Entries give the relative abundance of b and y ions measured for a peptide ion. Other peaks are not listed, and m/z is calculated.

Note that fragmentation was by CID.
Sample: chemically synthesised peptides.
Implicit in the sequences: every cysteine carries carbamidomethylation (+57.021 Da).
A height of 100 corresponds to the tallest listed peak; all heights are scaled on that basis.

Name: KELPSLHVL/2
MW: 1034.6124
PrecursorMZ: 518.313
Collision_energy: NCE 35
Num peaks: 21
231.1703 11 y2
241.1603 5 y4^2
258.1448 5 b2
278.1605 1 b5^2
333.2027 1 y6^2
368.2292 12 y3
371.2289 21 b3
389.7447 5 y7^2
403.2320 87 b7^2
452.7662 100 b8^2
454.2660 4 y8^2
468.2816 3 b4
481.3133 4 y4
555.3137 1 b5
568.3453 3 y5
665.3981 48 y6
668.3978 13 b6
778.4822 28 y7
805.4567 29 b7
904.5251 5 b8
907.5247 25 y8

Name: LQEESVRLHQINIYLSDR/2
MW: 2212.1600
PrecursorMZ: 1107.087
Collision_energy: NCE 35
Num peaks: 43
371.1925 1 b3
377.1779 5 y3
490.2620 8 y4
500.2351 1 b4
546.7935 1 b9^2
561.3011 1 y9^2
587.2672 1 b5
610.8228 4 b10^2
629.8306 1 y10^2
653.3253 20 y5
667.3647 5 b11^2
686.3356 5 b6
686.3726 5 y11^2
724.3862 21 b12^2
764.4232 13 y12^2
766.4094 14 y6
780.9283 9 b13^2
813.9573 4 y13^2
842.4366 31 b7
857.4734 77 y14^2
862.4600 16 b14^2
880.4523 22 y7
919.0020 8 b15^2
921.9947 100 y15^2
955.5208 12 b8
962.5180 6 b16^2
986.5160 11 y16^2
993.5364 18 y8
1020.0314 17 b17^2
1050.5453 9 y17^2
1092.5796 33 b9
1121.5950 13 y9
1220.6382 16 b10
1258.6538 40 y10
1333.7223 18 b11
1371.7379 31 y11
1447.7653 17 b12
1527.8390 1 y12
1560.8492 11 b13
1713.9395 1 y14
1723.9126 9 b14
1836.9967 4 b15
1972.0247 1 y16

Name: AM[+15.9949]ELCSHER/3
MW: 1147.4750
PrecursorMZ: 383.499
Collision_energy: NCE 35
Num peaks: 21
152.5844 1 y2^2
175.1190 4 y1
219.0798 10 b2
221.1139 1 y3^2
264.6299 1 y4^2
304.1616 3 y2
344.6452 9 y5^2
348.1224 10 b3
401.1872 16 y6^2
423.1677 1 b7^2
441.2205 2 y3
461.2065 2 b4
465.7085 100 y7^2
487.6890 5 b8^2
528.2525 3 y4
539.2263 15 y8^2
621.2371 1 b5
688.2831 2 y5
708.2691 1 b6
801.3672 1 y6
930.4098 1 y7

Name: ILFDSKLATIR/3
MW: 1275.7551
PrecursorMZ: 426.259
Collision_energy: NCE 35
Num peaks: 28
175.1190 1 y1
195.1290 1 y3^2
227.1754 11 b2
230.6475 1 y4^2
287.1896 1 y5^2
288.2030 1 y2
351.2371 1 y6^2
352.7025 1 b6^2
374.2438 1 b3
389.2507 1 y3
394.7531 14 y7^2
409.2445 1 b7^2
444.7631 1 b8^2
452.2665 3 y8^2
460.2878 1 y4
489.2708 3 b4
495.2870 1 b9^2
525.8007 100 y9^2
573.3719 1 y5
576.3028 1 b5
582.3428 9 y10^2
701.4669 1 y6
704.3978 1 b6
788.4988 1 y7
817.4818 1 b7
888.5189 1 b8
903.5258 1 y8
989.5666 1 b9

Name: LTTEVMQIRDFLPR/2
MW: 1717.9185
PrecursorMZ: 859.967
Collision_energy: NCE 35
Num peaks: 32
272.1717 5 y2
316.1867 1 b3
385.2558 2 y3
445.2293 1 b4
458.7718 1 y7^2
522.8011 1 y8^2
532.3242 76 y4
536.7946 1 b9^2
544.2977 2 b5
588.3214 3 y9^2
594.3081 1 b10^2
637.8555 15 y10^2
647.3511 10 y5
675.3382 2 b6
702.3768 3 y11^2
724.3843 1 b12^2
752.9007 3 y12^2
803.3968 6 b7
803.4245 6 y13^2
803.4523 6 y6
916.4808 2 b8
916.5363 2 y7
1044.5948 3 y8
1072.5819 7 b9
1175.6354 3 y9
1187.6089 100 b10
1274.7037 1 y10
1334.6772 5 b11
1403.7463 1 y11
1447.7614 19 b12
1504.7941 1 y12
1544.8141 4 b13

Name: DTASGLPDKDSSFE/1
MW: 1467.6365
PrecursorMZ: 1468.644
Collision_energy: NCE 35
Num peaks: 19
432.1725 1 b5
469.1929 1 y4
545.2566 2 b6
584.2198 1 y5
642.3093 1 b7
712.3148 17 y6
757.3363 1 b8
827.3417 2 y7
885.4312 4 b9
924.3945 100 y8
1000.4582 20 b10
1037.4786 7 y9
1087.4902 9 b11
1094.5000 14 y10
1174.5222 7 b12
1181.5321 19 y11
1252.5692 10 y12
1321.5907 11 b13
1353.6168 46 y13